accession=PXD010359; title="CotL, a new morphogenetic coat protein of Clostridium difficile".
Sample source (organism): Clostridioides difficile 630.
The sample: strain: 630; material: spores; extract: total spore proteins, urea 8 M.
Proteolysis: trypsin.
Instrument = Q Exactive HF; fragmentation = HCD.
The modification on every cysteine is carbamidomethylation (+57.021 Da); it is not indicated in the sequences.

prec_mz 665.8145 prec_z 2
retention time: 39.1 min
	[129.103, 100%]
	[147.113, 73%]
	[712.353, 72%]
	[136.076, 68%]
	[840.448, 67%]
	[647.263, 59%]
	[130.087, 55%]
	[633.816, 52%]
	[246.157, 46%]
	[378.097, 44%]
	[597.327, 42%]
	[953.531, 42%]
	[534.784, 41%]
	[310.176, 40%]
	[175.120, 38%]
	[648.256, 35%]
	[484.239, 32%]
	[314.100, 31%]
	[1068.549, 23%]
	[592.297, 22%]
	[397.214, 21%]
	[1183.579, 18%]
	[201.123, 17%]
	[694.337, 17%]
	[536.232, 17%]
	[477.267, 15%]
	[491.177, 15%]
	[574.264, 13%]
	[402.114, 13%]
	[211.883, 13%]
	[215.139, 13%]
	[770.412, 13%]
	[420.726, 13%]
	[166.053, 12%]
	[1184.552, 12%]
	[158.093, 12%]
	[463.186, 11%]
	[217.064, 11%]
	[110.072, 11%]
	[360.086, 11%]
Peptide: M(ox)N(deam)DIKDLSSYK
Conf.: 0.99
Chemical formula: C56H91N13O22S
Cleavages seen: 10 of 10
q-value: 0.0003
Protein's organism: Clostridioides difficile
Marked peaks:
	[129.103, 100%] y1-H2O
	[147.113, 73%] y1
	[712.353, 72%] y6
	[136.076, 68%] imm Y
	[840.448, 67%] y7
	[647.263, 59%] ?
	[130.087, 55%] y1-NH3
	[633.816, 52%] parent-CH4SO^2
	[246.157, 46%] ?
	[378.097, 44%] b3
	[597.327, 42%] y5
	[953.531, 42%] y8
	[534.784, 41%] y9^2
	[310.176, 40%] y2
	[175.120, 38%] ?
	[648.256, 35%] ?
	[484.239, 32%] y4
	[314.100, 31%] b3-CH4SO
	[1068.549, 23%] y9
	[592.297, 22%] y10^2
	[397.214, 21%] y3
	[1183.579, 18%] y10
	[201.123, 17%] int(LS)
	[694.337, 17%] y6-H2O
	[536.232, 17%] ?
	[477.267, 15%] y8^2
	[491.177, 15%] b4
	[574.264, 13%] ?
	[402.114, 13%] ?
	[211.883, 13%] ?
	[215.139, 13%] ?
	[770.412, 13%] ?
	[420.726, 13%] y7^2
	[166.053, 12%] ?
	[1184.552, 12%] ?
	[158.093, 12%] ?
	[463.186, 11%] a4
	[217.064, 11%] ?
	[110.072, 11%] ?
	[360.086, 11%] b3-H2O